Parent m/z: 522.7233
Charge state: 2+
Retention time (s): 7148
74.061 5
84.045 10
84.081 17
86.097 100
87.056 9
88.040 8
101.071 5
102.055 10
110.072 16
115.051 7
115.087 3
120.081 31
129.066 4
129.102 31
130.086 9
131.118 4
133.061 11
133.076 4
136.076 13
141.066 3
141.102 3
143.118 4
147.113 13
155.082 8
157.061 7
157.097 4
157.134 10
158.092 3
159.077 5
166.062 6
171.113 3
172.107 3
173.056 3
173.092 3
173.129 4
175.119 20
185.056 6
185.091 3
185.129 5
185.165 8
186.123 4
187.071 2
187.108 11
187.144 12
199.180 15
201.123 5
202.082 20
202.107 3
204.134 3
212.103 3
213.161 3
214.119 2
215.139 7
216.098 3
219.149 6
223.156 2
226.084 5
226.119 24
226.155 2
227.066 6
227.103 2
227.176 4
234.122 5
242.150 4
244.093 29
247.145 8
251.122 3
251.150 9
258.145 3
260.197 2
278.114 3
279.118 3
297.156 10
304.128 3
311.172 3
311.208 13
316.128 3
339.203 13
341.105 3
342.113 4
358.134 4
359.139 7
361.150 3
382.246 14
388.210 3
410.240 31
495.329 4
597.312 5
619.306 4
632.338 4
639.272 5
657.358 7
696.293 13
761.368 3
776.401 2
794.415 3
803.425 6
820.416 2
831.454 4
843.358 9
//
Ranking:
1. SNFGDSFDR (0.90)
Modifications: none | Molecular formula: C44H61N13O17 | Share of listed intensity explained: 15% | Backbone bonds with an ion: 4 of 8 | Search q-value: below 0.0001 | From protein: Heterogeneous nuclear ribonucleoprotein M (hnrnpm, F1R2E0) | Location: 429-437 | Organism: Danio rerio | Neutral mass: 1043.432 Da | Residues the ladder does not order: S1-N2, D5-D8
Interpreted peaks: {"immonium N": 87.056, "immonium D": 88.040, "immonium F": 120.081, "y(1)-NH3": 158.092, "y(1)": 175.119, "b(2)-NH3": 185.056, "b(2)": 202.082, "y(5)": 639.272, "y(6)": 696.293, "y(7)": 843.358}

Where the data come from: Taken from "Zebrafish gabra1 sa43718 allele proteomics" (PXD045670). Species sampled: Danio rerio. TCA precipitation, PreOmics iST tryptic digestion, C18 nanoLC (180 min gradient), Q Exactive Plus DDA top10 positive mode, label-free spectral counts. The sample: material: whole brain homogenate. Enzyme: trypsin.